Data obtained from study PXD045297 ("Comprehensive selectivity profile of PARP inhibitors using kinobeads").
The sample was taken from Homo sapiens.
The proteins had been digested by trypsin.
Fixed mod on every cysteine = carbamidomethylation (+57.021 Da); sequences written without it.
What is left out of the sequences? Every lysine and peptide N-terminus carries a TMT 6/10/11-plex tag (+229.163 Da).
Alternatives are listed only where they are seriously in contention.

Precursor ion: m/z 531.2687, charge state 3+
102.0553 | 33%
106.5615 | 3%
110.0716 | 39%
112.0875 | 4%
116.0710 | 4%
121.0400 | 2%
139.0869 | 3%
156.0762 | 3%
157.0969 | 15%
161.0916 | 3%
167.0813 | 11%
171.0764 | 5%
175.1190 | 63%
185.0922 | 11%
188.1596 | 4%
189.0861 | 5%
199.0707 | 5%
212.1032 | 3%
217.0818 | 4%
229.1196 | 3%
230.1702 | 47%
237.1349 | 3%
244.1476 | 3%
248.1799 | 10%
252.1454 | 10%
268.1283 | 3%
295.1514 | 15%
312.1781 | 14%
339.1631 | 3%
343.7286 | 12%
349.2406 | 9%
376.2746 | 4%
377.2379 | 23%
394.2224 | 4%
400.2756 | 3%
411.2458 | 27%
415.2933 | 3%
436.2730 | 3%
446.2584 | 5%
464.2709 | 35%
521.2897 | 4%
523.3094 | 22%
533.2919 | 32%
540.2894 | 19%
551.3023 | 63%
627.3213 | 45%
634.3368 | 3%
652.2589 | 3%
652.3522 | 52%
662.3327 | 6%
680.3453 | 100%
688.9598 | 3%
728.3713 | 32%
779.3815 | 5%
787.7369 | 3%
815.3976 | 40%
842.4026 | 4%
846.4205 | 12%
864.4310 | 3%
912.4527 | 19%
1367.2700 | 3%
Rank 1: FSSEPSTSEVHR, near certain, 99%
Formula: C65[13C]4H107N18[15N]O24
Matched intensity: 89%
Backbone bonds with an ion: 11 of 11
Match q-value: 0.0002
Peptide ends: one end was not made by the enzyme
Annotated peaks:
mz,ion
102.0553,imm E
110.0716,imm H
112.0875,imm R-NH3
157.0969,internal PS-CO
161.0916,internal ST-CO
167.0813,internal PS-H2O
171.0764,internal ST-H2O
175.1190,y1
185.0922,internal PS
189.0861,internal ST
199.0707,internal SE-H2O
217.0818,internal SE
229.1196,internal EV
230.1702,cleaved tag
237.1349,internal VH
295.1514,y2-NH3
312.1781,y2
349.2406,a1
377.2379,b1
394.2224,y3-NH3
411.2458,y3
436.2730,a2
446.2584,b2-H2O
464.2709,b2
523.3094,a3
533.2919,b3-H2O
540.2894,y4
551.3023,b3
627.3213,y5
652.3522,a4
662.3327,b4-H2O
680.3453,b4
728.3713,y6
815.3976,y7
846.4205,b6-H2O
864.4310,b6
912.4527,y8